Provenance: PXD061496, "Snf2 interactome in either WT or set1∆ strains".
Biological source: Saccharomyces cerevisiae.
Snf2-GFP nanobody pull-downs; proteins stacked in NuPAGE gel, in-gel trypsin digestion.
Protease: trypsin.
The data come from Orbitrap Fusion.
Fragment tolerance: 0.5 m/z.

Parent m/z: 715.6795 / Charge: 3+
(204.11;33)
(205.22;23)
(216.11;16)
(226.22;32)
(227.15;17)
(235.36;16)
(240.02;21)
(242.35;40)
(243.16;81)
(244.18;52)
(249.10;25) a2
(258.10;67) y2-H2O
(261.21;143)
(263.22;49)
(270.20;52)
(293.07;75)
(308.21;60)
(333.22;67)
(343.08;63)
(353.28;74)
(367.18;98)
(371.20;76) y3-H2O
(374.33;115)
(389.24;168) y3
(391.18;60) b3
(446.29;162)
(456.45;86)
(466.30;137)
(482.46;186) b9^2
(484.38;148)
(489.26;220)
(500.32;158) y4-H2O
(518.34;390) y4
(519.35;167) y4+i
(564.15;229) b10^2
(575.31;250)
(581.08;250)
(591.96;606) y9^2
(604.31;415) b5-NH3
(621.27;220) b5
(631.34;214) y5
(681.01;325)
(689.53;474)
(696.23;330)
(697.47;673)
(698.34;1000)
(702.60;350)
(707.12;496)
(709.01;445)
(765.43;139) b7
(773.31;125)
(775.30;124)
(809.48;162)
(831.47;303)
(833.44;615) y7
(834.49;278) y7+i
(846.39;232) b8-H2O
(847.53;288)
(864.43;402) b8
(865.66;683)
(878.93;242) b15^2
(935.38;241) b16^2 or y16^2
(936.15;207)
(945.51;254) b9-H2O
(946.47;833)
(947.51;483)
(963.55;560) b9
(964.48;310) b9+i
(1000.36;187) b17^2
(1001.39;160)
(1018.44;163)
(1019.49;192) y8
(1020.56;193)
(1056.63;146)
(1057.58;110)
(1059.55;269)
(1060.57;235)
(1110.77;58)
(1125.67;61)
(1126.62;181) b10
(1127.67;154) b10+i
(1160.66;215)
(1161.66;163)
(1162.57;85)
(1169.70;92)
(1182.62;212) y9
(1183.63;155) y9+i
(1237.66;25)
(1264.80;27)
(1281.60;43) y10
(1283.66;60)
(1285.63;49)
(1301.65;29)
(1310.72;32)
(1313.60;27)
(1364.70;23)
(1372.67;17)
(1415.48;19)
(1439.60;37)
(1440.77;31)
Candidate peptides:
1) IYNTEGSVVYE[Carbamidomethyl]DSLELEK	70%
Neutral mass: 2144.017 Da